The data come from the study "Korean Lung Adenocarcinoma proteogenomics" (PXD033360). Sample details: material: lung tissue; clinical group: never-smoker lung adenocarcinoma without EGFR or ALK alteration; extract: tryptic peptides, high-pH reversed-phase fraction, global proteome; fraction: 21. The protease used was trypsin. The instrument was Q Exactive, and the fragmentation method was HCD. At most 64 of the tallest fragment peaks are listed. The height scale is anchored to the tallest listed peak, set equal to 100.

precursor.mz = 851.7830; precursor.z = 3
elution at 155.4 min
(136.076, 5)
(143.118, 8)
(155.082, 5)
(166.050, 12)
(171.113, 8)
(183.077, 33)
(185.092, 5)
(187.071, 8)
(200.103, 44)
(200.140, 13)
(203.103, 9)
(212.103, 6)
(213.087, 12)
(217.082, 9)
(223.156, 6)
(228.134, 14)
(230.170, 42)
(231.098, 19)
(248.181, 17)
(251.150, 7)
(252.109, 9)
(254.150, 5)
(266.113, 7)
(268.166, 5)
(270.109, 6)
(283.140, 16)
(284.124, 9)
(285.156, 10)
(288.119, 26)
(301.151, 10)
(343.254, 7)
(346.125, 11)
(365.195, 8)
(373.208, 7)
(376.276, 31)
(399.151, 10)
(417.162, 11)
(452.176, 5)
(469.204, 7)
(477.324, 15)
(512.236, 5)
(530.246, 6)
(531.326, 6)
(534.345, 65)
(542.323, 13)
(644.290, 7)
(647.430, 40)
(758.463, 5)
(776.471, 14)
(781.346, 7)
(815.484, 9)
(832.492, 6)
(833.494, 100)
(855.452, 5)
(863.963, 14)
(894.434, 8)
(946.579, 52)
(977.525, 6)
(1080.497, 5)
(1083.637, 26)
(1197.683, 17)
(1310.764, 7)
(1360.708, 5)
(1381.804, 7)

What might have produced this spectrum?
{"AQTEGINISEEALNHLGEIGTK[TMT6plex]": "very high"}

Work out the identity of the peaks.
y6 833.494, y3 534.345, y7 946.579, b2 200.103, tag ion 230.170, y4 647.430, b2-NH3 183.077, y1 376.276, y8 1083.637, int. TEG 288.119, int. TE 231.098, y9 1197.683, b3-H2O 283.140, y2 477.324, y14^2 863.963, y5 776.471, int. IN 228.134, y8^2 542.323, int. IN-CO 200.140, int. TE-H2O 213.087, int. SEE 346.125, int. SEEA 417.162, int. GIN 285.156, b3 301.151, int. SE 217.082, int. TE-CO 203.103, int. NH 252.109, b3-NH3 284.124, y6-H2O 815.484, int. LNH 365.195, int. GI-CO 143.118, int. GI 171.113, int. EG 187.071, y10 1310.764, y11 1381.804, int. HL 251.150, b5-H2O 469.204, y16^2 977.525, int. TEG-H2O 270.109, int. HL-CO 223.156, y5-H2O 758.463, y14-NH3^2 855.452

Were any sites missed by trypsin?
No.